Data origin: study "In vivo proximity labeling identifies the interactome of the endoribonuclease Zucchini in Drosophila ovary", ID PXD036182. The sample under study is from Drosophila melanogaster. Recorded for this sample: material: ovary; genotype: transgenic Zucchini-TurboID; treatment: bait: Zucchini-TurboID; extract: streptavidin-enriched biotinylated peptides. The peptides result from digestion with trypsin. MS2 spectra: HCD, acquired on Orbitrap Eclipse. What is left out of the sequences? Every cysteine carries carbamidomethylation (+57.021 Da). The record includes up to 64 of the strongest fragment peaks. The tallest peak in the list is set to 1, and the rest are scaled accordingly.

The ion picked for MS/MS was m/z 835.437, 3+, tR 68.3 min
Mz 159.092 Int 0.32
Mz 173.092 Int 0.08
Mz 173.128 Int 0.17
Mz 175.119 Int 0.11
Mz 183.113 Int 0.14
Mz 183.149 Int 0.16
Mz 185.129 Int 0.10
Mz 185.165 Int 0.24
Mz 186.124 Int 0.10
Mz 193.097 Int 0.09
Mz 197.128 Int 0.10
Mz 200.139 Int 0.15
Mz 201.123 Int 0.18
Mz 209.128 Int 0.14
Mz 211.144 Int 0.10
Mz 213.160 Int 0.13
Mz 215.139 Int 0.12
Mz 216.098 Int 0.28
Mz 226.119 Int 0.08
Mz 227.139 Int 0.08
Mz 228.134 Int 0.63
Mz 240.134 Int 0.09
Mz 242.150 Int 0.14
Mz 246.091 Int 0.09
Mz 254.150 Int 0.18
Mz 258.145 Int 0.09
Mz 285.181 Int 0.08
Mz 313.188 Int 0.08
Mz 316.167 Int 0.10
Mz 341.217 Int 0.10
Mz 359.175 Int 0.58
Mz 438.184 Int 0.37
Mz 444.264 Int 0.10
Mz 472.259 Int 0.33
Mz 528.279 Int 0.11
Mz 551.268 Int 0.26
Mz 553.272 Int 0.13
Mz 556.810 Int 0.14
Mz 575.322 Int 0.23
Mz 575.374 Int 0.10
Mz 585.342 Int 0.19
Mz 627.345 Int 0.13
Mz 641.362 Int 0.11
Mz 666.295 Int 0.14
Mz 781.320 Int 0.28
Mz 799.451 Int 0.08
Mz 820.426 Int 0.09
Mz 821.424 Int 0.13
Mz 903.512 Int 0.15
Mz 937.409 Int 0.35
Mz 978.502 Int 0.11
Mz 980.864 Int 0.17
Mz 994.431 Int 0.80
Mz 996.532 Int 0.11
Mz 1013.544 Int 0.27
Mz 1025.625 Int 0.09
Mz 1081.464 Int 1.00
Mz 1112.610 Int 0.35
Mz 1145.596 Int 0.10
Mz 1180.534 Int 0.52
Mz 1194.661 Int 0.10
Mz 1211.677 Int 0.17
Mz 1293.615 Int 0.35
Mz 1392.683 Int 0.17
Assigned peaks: y3 = 438.184, y4 = 551.268, y5 = 666.295, y6 = 781.320, y8 = 937.409, y9 = 994.431, y10 = 1081.464, y11 = 1180.534, y12 = 1293.615, y13 = 1392.683, b2 = 228.134, b3 = 359.175, b4 = 472.259, b5 = 585.342, b10 = 1013.544, b11 = 1112.610, b12 = 1211.677, b12-17 = 1194.661, a2 = 200.139, a4 = 444.264, internal-VL-28 = 185.165, internal-VL = 213.160, internal-GTG = 216.098, internal-TGV-18 = 240.134, internal-NM = 246.091, internal-TGV = 258.145, internal-VNV = 313.188
Top hit: INMILGTGVNVVLVSGGVDDLCMK
Confidence in the match: 99%
Chemical formula: C107H186N28O34S3 | Calculated monoisotopic mass: 2503.2848 Da | Intensity explained: 63% | Backbone bonds with an ion: 15 of 23 | Precursor neutral mass: 2503.289 Da | Residues whose order the peaks leave open: I1-N2, G6-N10, G17-V18, C22-K24